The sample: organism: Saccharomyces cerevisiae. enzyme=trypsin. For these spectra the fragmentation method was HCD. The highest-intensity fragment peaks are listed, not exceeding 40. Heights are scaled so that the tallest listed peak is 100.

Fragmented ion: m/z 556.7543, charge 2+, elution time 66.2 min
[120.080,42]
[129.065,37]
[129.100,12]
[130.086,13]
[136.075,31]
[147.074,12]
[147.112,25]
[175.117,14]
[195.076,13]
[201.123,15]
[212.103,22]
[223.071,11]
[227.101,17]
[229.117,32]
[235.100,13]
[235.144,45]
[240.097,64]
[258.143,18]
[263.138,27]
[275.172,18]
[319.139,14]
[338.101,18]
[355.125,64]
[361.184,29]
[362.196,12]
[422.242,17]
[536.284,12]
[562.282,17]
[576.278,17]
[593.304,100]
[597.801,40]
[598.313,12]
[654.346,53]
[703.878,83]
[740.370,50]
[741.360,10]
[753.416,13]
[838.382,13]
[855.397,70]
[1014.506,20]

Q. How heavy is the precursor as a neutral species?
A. 1111.494 Da, calculated as (m/z − 1.00728) × 2.

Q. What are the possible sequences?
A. EQDFGNFQK [99%]

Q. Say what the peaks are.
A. 593.30 (y5); 855.40 (y7); 240.10 (b2-H2O); 355.13 (b3-H2O); 740.37 (y6); 120.08 (imm(F)); 147.11 (y1); 258.14 (y2-NH3); 275.17 (y2); 576.28 (y5-NH3); 422.24 (y3); 319.14 (int(FGN)); 838.38 (y7-NH3); 130.09 (y1-NH3); 536.28 (y4)